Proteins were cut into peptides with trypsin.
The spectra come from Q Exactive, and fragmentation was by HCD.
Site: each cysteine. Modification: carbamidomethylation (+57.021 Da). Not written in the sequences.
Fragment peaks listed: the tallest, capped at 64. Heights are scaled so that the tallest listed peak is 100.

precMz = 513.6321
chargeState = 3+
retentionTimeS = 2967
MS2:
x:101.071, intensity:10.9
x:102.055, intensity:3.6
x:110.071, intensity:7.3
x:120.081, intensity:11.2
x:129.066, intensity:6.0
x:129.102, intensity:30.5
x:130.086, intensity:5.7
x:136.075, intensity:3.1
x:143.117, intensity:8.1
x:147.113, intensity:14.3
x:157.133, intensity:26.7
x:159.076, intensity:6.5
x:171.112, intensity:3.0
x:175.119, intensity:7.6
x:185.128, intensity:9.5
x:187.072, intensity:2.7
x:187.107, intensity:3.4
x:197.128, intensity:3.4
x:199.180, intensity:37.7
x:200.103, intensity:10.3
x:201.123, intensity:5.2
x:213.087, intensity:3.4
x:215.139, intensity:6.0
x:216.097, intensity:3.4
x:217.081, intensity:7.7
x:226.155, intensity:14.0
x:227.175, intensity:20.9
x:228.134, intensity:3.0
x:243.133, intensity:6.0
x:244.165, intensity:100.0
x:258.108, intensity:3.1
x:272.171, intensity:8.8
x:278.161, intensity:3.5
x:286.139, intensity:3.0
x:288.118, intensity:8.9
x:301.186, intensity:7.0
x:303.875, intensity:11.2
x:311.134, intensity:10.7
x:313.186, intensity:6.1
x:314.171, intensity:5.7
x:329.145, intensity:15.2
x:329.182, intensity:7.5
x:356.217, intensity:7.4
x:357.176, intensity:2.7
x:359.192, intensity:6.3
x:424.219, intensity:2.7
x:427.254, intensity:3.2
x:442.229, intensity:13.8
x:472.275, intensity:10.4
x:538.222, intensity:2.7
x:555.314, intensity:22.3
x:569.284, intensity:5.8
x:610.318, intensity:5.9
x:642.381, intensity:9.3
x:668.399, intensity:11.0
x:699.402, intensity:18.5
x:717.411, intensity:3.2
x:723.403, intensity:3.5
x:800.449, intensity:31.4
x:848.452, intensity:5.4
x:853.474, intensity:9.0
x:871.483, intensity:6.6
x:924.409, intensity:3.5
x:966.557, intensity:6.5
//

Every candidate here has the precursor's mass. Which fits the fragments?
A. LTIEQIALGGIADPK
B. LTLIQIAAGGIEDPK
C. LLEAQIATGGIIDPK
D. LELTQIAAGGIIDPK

Choose C, LLEAQIATGGIIDPK.

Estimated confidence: 99%
Identified fragments:
y1 147.113
y2 244.165
y3 359.192
y4 472.275
y6 642.381
y7 699.402
y8 800.449
y9 871.483
b2 227.175
b3 356.217
b4 427.254
b5 555.314
b6 668.399
y1-H2O 129.102
y1-NH3 130.086
y2-H2O 226.155
y9-H2O 853.474
y10-H2O 966.557
a2 199.180
internal-GI-CO 143.117
internal-IA-CO 157.133
internal-TG 159.076
internal-GI 171.112
internal-IA 185.128
internal-AQ 200.103
internal-DP 213.087
internal-LE-CO 215.139
internal-TGG 216.097
internal-GGI 228.134
internal-LE 243.133
internal-EAQ-H2O 311.134
internal-AQI 313.186
internal-LEA 314.171
internal-EAQ 329.145
internal-TGGI 329.182
internal-LEAQ 442.229
immonium Q 101.071
immonium E 102.055